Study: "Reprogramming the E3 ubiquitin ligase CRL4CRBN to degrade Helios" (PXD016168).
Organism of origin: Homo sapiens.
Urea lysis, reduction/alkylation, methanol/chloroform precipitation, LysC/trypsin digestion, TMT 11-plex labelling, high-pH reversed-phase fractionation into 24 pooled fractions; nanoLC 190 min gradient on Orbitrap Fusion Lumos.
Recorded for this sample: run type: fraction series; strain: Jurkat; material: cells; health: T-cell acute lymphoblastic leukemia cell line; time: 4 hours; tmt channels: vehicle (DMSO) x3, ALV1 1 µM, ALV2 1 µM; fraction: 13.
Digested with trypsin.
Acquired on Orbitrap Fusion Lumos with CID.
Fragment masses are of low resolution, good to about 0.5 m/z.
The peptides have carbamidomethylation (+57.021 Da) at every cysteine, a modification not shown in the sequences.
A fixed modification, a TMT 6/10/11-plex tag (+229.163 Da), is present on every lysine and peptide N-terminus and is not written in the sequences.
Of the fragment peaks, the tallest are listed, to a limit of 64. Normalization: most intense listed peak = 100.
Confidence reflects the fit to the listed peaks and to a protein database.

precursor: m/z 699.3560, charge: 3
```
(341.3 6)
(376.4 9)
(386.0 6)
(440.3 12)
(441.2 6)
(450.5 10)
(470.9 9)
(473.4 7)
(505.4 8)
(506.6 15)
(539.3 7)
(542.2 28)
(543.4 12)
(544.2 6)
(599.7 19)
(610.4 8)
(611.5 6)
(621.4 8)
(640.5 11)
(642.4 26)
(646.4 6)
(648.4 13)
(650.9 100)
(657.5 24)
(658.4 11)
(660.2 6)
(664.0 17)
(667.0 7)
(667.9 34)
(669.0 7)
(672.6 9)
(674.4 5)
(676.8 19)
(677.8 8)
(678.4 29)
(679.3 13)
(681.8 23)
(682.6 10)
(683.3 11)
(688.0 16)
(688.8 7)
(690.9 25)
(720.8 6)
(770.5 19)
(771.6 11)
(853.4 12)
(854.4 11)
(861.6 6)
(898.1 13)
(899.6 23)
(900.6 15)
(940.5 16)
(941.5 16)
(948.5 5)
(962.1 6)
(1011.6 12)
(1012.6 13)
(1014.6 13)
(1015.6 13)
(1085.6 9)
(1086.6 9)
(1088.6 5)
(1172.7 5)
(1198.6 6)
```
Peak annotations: y3 = 440.3; y4 = 539.3; y5 = 610.4; y6^2+ = 341.3; y8 = 853.4; y9 = 940.5; y9^2+ = 470.9; y10 = 1011.6; y10^2+ = 506.6; y11^2+ = 542.2; y13^2+ = 664.0; b4 = 657.5; b5 = 770.5; b6 = 899.6; b7 = 1014.6; b8 = 1085.6; b11^2+ = 650.9; y12^2+ or y17^3+ = 599.7; b4 isotope = 658.4; b5 isotope = 771.6; b6 isotope = 900.6
Suggested sequence: ALQDLEN(deam)AASGDAAVHQR
Chance of being right: 0.95
Molecular formula: C84[13C]4H143N26[15N]O32
Precursor mass error: -1.7 ppm
Intensity explained: 45%
Backbone bonds with an ion: 12 of 17
Source protein: Regulation of nuclear pre-mRNA domain-containing protein 1A (RPRD1A, Q96P16)
Precursor neutral mass: 2095.046 Da
Residues the ladder does not order: A1-D4, H16-R18